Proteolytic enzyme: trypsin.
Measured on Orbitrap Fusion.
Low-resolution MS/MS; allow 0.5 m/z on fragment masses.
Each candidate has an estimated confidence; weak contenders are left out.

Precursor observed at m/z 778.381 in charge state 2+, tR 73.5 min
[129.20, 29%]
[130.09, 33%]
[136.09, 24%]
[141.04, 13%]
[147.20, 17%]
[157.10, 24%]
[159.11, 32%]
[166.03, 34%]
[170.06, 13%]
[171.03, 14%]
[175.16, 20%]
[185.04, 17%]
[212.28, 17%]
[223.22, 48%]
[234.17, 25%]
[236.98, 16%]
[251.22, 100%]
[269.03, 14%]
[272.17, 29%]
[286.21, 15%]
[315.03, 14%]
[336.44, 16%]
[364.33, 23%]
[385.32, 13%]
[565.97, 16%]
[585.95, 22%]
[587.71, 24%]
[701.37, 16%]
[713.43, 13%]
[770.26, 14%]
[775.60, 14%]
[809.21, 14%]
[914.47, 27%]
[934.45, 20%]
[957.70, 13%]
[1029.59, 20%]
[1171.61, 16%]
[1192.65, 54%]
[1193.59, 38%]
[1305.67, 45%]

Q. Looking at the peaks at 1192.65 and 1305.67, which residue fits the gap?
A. A gap of 113.02 fits leucine or isoleucine (L/I), residue mass 113.08.

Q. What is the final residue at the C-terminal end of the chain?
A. The residue is arginine (R).

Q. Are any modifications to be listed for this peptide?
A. Modifications to report: none.

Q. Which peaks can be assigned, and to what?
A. y1 +R at 175.16, y8 at 914.47, y9 +D at 1029.59, y10 +Y at 1192.65, y11 +L at 1305.67, b2 +IH at 251.22, b3 +L at 364.33, b6 +YDA at 713.43, y1-H2O at 157.10, b2-NH3 at 234.17, a2 at 223.22, a3 at 336.44, imm. Y at 136.09, y10 isotope at 1193.59

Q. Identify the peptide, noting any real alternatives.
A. IHLYDAFGFTESR
Probability: 0.99

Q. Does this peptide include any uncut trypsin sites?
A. Zero.